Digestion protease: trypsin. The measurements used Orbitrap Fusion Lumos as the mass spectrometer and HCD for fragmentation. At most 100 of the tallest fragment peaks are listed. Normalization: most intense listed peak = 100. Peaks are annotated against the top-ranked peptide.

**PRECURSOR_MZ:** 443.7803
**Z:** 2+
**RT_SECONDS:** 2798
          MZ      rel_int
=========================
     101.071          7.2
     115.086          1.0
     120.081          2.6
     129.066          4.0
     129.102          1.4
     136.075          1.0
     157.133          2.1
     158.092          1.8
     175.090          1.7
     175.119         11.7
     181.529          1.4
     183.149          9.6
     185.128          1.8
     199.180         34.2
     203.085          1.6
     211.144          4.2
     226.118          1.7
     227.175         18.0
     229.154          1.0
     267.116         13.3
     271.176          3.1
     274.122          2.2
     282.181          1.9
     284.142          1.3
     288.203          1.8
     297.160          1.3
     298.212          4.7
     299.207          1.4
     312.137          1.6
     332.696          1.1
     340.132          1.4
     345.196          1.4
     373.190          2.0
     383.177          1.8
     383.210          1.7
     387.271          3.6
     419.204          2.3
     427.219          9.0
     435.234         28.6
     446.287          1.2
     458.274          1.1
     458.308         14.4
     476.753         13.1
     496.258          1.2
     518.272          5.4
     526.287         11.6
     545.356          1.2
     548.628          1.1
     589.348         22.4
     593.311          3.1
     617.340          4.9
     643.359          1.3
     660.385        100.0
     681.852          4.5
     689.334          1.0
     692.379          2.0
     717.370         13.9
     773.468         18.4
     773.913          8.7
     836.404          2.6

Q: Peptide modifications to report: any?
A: None to report.

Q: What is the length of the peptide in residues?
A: It contains 8 residues.

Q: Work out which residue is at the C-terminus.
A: Arginine [R].

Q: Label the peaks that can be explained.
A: {"y(1) +R": 175.119, "y(2) +I": 288.203, "y(3) +V": 387.271, "y(4) +A": 458.308, "y(5) +M": 589.348, "y(6) +A": 660.385, "y(7) +L": 773.468, "b(2) +LL": 227.175, "b(3) +A": 298.212, "y(1)-17": 158.092, "y(2)-17": 271.176, "y(6)-17": 643.359, "a(2)": 199.180, "int LA-28": 157.133, "int AM-28": 175.090, "int LA": 185.128, "int AM": 203.085, "int AMA": 274.122, "int AMAV": 373.190}

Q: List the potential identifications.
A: LLAMAVIR
Probability: 0.99

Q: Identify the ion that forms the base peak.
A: m/z 660.385 is due to y(6), that is, the last 6 residues (AMAVIR), charge 1+.

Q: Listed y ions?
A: y1, y2, y3, y4, y5, y6 and y7.

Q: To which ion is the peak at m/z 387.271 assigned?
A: The identity of the m/z 387.271 peak is y(3): the last 3 residues (VIR), charge 1+.